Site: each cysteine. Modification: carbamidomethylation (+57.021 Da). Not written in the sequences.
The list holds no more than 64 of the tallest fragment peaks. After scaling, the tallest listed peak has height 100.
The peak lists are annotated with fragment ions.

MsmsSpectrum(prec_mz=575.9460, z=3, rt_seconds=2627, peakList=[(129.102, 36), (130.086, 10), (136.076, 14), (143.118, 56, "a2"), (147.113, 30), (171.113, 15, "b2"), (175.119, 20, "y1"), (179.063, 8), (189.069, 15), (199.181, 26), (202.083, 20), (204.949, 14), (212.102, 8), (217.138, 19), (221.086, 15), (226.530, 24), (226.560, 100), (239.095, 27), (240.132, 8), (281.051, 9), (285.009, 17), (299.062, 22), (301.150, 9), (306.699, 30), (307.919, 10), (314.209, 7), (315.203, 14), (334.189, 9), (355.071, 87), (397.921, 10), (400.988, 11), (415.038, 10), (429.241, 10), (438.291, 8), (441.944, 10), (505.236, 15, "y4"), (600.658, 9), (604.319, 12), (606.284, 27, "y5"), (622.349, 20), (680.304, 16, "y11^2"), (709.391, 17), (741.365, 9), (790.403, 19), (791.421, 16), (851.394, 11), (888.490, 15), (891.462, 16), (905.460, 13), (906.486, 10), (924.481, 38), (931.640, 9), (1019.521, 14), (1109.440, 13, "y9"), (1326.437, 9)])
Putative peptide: GLPVHIECDVTNTDR
Reliability: 90%
Mods: only the fixed ones
Molecular formula: C71H116N22O26S
Theoretical neutral mass: 1724.8152 Da
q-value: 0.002
Neutral mass: 1724.816 Da
Order not fixed by the main ion series: G1-L2, P3-V4, H5-I6, E7-V10, N12-D14
Apparently also in the isolation window: LLSQYAQSLK, 2+, precursor 575.83. Ions: 147.113 = y1, 314.209 = b3, 709.391 = y6, 891.462 = b8, 924.481 = y8

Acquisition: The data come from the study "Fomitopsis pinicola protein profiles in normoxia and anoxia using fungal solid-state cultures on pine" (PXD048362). Species of origin: Fomitopsis pinicola. Protein digestion was performed with trypsin. The mass spectrometer was Orbitrap Exploris 480.